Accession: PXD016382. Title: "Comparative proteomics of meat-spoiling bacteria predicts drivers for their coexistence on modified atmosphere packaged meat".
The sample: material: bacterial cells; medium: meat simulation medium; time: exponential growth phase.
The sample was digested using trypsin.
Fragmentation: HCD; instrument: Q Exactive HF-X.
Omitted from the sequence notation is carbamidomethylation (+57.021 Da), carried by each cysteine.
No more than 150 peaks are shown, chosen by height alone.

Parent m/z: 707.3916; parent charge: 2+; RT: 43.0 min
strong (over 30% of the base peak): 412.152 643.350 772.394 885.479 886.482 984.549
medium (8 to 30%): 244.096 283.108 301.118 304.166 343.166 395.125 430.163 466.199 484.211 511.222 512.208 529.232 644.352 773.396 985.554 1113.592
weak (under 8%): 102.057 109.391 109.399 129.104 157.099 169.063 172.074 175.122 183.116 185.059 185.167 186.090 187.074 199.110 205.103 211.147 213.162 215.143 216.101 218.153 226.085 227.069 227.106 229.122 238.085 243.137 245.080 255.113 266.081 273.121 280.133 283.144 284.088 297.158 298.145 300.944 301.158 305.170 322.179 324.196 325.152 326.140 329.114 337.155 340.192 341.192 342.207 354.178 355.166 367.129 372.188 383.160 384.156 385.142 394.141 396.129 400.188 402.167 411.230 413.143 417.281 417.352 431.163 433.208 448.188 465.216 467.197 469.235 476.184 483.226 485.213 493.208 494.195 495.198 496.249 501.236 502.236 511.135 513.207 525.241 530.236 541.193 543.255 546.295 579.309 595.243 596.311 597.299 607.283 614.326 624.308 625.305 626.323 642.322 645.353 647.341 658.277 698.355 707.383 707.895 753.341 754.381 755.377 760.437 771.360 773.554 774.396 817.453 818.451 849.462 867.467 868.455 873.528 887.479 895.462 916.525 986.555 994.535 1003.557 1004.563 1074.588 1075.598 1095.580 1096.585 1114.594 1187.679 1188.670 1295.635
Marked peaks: 218.153 is y2, 546.295 is y5, 647.341 is y6, 760.437 is y7, 817.453 is y8, 916.525 is y9, 1003.557 is y10, 1074.588 is y11, 1187.679 is y12, 227.106 is b2, 340.192 is b3, 411.230 is b4, 129.104 is y1-H2O, 322.179 is b3-H2O, 199.110 is a2, 102.057 is E immonium, 341.192 is b3 13C, 818.451 is y8 13C, 1004.563 is y10 13C, 1075.598 is y11 13C
Candidate peptides:
#1 PELASVGLTQAEAK, 40%
Neutral mass: 1412.769 Da